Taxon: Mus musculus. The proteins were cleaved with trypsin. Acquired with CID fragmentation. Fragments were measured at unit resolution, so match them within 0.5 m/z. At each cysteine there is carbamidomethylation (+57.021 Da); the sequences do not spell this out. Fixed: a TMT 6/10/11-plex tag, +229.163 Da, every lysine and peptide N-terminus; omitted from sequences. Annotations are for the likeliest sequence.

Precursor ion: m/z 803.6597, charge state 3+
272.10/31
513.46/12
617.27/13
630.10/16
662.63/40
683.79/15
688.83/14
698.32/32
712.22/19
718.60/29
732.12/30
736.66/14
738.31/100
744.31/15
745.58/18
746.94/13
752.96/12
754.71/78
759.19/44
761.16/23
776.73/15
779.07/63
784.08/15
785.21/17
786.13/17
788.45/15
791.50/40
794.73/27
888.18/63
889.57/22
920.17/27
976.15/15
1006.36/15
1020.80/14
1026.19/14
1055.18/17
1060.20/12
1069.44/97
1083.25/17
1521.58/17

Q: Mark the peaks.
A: y2 at 272.10; y5 at 630.10; y6 at 759.19; y7 at 888.18; y12++ at 745.58; b5 at 791.50; b6 at 920.17; b7 at 1083.25; b11 at 1521.58; b11++ at 761.16; b15++ at 976.15; b16++ at 1069.44; b10-H3PO4++ at 662.63; b12-H3PO4++ at 776.73; b16-H3PO4++ at 1020.80; b16-H2O++ at 1060.20; b11-H3PO4++ or b10++ at 712.22; y12-NH3++ or y12-H2O++ at 736.66

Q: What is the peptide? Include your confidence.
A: ESSEEEYDS[Phospho]GVEEDGWPR (confidence 0.90)

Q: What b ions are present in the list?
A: b5, b6, b7, b11, b15 and b16.

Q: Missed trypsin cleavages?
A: No.